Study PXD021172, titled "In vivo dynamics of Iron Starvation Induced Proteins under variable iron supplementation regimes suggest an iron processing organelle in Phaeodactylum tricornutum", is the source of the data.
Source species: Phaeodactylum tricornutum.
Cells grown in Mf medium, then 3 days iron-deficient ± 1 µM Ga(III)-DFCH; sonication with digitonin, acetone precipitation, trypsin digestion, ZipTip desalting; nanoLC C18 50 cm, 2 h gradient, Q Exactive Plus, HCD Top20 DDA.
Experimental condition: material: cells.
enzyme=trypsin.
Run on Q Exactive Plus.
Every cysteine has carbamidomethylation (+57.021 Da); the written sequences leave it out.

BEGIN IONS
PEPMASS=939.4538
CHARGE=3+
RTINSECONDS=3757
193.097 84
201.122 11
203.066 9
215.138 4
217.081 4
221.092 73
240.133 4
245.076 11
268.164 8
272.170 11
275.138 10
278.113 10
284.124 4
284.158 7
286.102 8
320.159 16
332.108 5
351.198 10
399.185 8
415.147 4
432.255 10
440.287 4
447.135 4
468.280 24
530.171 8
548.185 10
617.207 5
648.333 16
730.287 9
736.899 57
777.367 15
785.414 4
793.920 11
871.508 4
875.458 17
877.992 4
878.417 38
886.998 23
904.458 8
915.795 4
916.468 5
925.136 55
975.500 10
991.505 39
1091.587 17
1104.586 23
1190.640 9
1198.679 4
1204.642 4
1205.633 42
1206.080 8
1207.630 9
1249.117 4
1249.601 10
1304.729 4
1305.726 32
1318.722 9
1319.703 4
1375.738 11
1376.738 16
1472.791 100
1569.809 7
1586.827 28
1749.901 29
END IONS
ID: GYVSDEDTSIYNPGLTLLTESEKER
Certainty: almost certain
Formula: C121H190N30O47; Calculated monoisotopic mass: 2815.3400 Da; Mass error: -0.1 ppm; Intensity explained: 68%; From protein: Uncharacterized protein (PTTT1_LOCUS22886, A0A8J9SVZ9); Residues the ladder does not order: G1-Y2, S4-T8, S9-I10, S21-E22, K23-R25
Annotated peaks:
y3+: 432.255
y5+: 648.333
y6+: 777.367
y7+: 878.417
y8+: 991.505
y9+: 1104.586
y10+: 1205.633
y11+: 1318.722
y12+: 1375.738
y13+: 1472.791
y13++: 736.899
y14+: 1586.827
y14++: 793.920
y15+: 1749.901
y15++: 875.458
y17++: 975.500
b2+: 221.092
b3+: 320.159
y14-NH3+: 1569.809
y14-NH3++: 785.414
a2+: 193.097
int(SI): 201.122
int(SD): 203.066
int(LT): 215.138
int(DT): 217.081
int(DE): 245.076
int(PGL): 268.164
int(YN): 278.113
int(SDE): 332.108
int(SDED): 447.135
y12+ iso1: 1376.738